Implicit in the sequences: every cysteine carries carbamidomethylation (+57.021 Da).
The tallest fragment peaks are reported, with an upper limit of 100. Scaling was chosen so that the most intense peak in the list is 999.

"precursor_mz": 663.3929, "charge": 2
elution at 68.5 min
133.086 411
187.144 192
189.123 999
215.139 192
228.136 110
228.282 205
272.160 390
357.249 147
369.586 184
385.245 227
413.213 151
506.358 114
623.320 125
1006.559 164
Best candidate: TLGLIGAGNIGGIVA (confidence 90%)
PTMs: none
Monoisotopic mass: 1324.7715 Da
Mass error: -0.2 ppm
Matched intensity: 67%
Taxon: Caulobacter vibrioides
Precursor neutral mass: 1324.771 Da
Order not fixed by the main ion series: T1-L2, I5-I13, V14-A15
Peak identities:
- a2, 187.144
- y2, 189.123
- b2, 215.139
- NI internal, 228.136
- b3, 272.160
- a4, 357.249
- b4, 385.245
- b12-H2O, 1006.559

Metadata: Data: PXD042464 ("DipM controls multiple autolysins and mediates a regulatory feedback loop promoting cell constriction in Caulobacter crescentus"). The sample under study is from Caulobacter vibrioides. Conditions of this sample: strain: NA1000 derivative; material: cells; extract: anti-FLAG co-immunoprecipitation after formaldehyde crosslinking. The peptides come from proteins digested with trypsin. The mass spectrometer used was Q Exactive Plus, with HCD as the fragmentation method.